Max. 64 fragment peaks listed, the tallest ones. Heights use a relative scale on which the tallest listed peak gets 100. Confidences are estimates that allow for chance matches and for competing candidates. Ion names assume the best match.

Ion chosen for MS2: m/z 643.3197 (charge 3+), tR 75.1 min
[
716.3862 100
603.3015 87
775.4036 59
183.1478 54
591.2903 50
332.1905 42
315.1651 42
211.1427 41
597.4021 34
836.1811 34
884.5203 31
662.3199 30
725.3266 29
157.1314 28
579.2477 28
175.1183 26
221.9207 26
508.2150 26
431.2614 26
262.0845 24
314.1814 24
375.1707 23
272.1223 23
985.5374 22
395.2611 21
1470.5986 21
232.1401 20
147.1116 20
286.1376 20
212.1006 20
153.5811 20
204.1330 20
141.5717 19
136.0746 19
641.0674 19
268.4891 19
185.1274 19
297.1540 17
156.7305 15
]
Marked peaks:
m/z 147.1116: y1
m/z 204.1330: y2
m/z 332.1905: y3
m/z 431.2614: y4
m/z 603.3015: y6
m/z 716.3862: y7
m/z 725.3266: b7
m/z 314.1814: y3-H2O
m/z 315.1651: y3-NH3
m/z 508.2150: b5-H2O
m/z 579.2477: b6-H2O
m/z 272.1223: internal GDV
m/z 286.1376: internal IGD
Suggested sequence: EGPNQAQIM(+15.99)NIIGDVQGK
P(correct): 0.90
Mods: oxidation on M9
Chemical formula: C80H134N24O29S
Error: -5.0 ppm
Cleavages seen: 7 of 17
Source protein: Ribose-phosphate pyrophosphokinase (prsA, A0A0K2G8Y7)
Taxon: Nitrospira moscoviensis
Observed mass: 1926.937 Da
Stretches of unproven order: E1-Q7, I8-I11, G13-D14

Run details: Biological source: Nitrospira moscoviensis. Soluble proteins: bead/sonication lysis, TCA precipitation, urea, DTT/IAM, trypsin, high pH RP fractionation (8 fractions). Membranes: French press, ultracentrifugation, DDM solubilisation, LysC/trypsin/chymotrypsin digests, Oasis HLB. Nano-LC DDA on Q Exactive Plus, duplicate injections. Recorded for this sample: run type: fraction series; strain: M-1; genome: NZ_CP011801.1; material: cells; medium: NOB mineral salts medium with nitrite; setting: membrane bioreactor, steady state; extract: soluble protein fraction, high pH reversed-phase fractionated; fraction: high pH fraction 5. The enzyme used for digestion was trypsin.